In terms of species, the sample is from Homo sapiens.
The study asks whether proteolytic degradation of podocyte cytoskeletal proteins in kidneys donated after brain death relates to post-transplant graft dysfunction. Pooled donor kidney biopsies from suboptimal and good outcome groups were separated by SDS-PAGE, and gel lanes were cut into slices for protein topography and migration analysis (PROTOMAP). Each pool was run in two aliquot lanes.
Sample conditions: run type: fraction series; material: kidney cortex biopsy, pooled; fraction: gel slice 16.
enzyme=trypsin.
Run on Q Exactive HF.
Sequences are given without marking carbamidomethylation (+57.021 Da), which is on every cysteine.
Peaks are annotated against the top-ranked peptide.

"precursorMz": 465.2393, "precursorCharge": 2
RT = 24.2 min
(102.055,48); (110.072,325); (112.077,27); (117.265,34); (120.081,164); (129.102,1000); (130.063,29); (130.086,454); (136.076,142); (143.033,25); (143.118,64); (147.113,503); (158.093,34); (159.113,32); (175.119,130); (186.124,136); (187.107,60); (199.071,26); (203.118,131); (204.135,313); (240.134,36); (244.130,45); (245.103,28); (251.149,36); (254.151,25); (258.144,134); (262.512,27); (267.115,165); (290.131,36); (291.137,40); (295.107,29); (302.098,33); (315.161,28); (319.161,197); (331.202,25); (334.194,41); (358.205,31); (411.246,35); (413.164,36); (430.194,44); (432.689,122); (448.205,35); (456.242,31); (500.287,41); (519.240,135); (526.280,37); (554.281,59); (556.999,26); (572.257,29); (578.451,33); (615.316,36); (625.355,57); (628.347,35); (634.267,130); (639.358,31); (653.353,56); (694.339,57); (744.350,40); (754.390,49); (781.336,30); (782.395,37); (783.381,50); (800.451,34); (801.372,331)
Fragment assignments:
mz,ion
147.11,y1 +K
204.14,y2 +G
358.21,y4 +PG
615.32,y7 +AEG
744.35,y8 +E
801.37,y9 +G
186.12,b2 +KG
315.16,b3 +E
572.26,b6 +AEG
129.10,y1-H2O
130.09,y1-NH3
187.11,y2-NH3
244.13,y3-NH3
456.24,p-H2O++
102.06,immonium E
Possible sequences:
1) KGEAEGPGGK | 99%
Formula: C38H64N12O15; Share of listed intensity explained: 49%; Backbone bonds with an ion: 6 of 9; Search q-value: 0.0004; From protein: Histone-lysine N-methyltransferase 2D (KMT2D, O14686); Residues: 4832-4841; Observed mass: 928.464 Da